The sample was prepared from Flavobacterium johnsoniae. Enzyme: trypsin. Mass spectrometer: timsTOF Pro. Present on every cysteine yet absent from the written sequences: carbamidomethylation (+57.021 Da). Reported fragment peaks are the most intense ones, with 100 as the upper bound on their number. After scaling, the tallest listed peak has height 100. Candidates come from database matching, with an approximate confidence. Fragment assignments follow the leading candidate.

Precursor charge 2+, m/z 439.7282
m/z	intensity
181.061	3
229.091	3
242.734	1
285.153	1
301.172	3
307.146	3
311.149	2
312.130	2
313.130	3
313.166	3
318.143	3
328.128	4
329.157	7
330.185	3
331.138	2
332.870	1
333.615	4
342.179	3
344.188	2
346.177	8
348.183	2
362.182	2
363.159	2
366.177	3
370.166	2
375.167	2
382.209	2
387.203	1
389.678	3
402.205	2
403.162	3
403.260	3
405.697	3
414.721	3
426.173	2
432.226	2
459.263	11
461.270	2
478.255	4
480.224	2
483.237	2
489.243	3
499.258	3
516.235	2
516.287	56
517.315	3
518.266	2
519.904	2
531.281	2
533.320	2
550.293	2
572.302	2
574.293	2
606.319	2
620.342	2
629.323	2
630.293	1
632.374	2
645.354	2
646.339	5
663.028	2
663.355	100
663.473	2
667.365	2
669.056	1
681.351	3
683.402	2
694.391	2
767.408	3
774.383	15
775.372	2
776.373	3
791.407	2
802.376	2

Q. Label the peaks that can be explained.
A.
- 346.177: y3+ +NGR
- 459.263: y4+ +L
- 516.287: y5+ +G
- 663.355: y6+ +F
- 791.407: y7+ +Q
- 363.159: b3+ +SQF
- 329.157: y3-NH3+
- 499.258: y5-NH3+
- 646.339: y6-NH3+
- 774.383: y7-NH3+
- 403.162: b4-NH3+
- 516.235: b5-NH3+
- 630.293: b6-NH3+
- 285.153: int GLN

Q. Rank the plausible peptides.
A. SQFGLNGR - confident, 99%

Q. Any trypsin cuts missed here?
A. Zero missed sites.